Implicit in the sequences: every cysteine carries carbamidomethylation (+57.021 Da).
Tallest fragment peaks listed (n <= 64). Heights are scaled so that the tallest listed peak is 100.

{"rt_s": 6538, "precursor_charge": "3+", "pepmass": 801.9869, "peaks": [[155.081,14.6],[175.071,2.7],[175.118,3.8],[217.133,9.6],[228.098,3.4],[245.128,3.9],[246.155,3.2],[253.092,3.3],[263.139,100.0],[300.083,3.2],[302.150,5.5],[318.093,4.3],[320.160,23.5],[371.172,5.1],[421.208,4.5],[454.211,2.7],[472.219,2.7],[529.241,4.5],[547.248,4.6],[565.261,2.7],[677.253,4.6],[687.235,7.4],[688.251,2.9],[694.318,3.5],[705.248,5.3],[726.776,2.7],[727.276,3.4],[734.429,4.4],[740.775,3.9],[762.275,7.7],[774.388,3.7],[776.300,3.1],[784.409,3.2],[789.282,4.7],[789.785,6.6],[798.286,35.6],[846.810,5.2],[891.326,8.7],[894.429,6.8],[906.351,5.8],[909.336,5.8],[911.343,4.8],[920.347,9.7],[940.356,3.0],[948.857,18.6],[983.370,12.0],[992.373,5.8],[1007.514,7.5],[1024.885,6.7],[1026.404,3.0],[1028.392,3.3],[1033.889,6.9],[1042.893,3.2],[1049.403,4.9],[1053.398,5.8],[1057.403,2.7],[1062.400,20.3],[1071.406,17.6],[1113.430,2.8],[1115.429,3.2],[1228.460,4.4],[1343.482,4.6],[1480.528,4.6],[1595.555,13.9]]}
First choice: DSDYSHGFGFDDHDPFGSTGPF
Confidence in the match: 0.99
PTMs: none
Chemical formula: C108H134N26O38
Mass error: +1.5 ppm
Bond coverage: 15 of 21
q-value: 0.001
Ion assignments: 263.139: y2, 320.160: y3, 421.208: y4, 565.261: y6, 318.093: b3, 705.248: b6, 762.275: b7, 909.336: b8, 1113.430: b10, 1228.460: b11, 1343.482: b12, 1480.528: b13, 740.775: b13^2, 1595.555: b14, 798.286: b14^2, 846.810: b15^2, 920.347: b16^2, 948.857: b17^2, 992.373: b18^2, 1042.893: b19^2, 1071.406: b20^2, 245.128: y2-H2O, 302.150: y3-H2O, 547.248: y6-H2O, 694.318: y7-H2O, 300.083: b3-H2O, 687.235: b6-H2O, 891.326: b8-H2O, 789.282: b14-H2O^2, 911.343: b16-H2O^2, 983.370: b18-H2O^2, 1033.889: b19-H2O^2, 1062.400: b20-H2O^2, 175.071: a2, 677.253: a6, 155.081: int GP, 253.092: int DH, 789.785: b14-H2O^2+i

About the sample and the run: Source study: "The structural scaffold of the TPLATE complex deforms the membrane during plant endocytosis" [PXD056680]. Taxonomy: Arabidopsis thaliana. Purified TPLATE complex crosslinked with DSSO in solution, reduced, alkylated, Trypsin/LysC digested; nanoLC on 50 cm μPAC C18 column, Orbitrap Fusion Lumos data-dependent acquisition with stepped HCD. The proteins had been digested by trypsin.